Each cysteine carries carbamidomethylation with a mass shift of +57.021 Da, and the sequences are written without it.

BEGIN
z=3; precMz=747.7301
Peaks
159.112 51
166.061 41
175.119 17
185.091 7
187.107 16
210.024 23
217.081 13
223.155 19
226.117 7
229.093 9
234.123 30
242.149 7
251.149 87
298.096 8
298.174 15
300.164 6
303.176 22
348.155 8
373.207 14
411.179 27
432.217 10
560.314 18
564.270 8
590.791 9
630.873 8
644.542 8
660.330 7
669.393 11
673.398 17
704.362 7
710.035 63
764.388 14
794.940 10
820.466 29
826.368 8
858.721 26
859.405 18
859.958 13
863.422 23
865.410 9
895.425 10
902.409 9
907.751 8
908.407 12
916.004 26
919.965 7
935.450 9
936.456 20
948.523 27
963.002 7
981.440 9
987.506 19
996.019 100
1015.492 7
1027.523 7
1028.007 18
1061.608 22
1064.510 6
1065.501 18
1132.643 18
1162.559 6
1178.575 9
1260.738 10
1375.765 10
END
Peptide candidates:
* IHCLENVDKALQFLKEQR (99%)
Modifications: only the fixed ones
Molecular formula: C98H161N29O29S
Cleavages seen: 15 of 17
Observed mass: 2240.168 Da
Explained peaks: 175.12 is y1, 223.16 is a2, 242.15 is int. LQ, 251.15 is b2, 298.10 is int. HC, 303.18 is y2, 411.18 is b3, 432.22 is y3, 560.31 is y4, 590.79 is b10²⁺, 630.87 is y10²⁺, 673.40 is y5, 710.04 is y17³⁺, 794.94 is y13²⁺, 820.47 is y6, 916.00 is y15²⁺, 948.52 is y7, 981.44 is b8, 987.51 is y16-NH3²⁺, 996.02 is y16²⁺, 1061.61 is y8, 1132.64 is y9, 1162.56 is b10-H2O, 1260.74 is y10, 1375.77 is y11

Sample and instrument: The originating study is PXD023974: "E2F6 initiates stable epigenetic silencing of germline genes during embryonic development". Species sampled: Mus musculus. Conditions of this sample: strain: E14TG2a embryonic stem cells; material: nuclear extract; genotype: 3xHA-E2F6 expressing; treatment: anti-HA immunoprecipitation. For these measurements the instrument was Q Exactive Plus.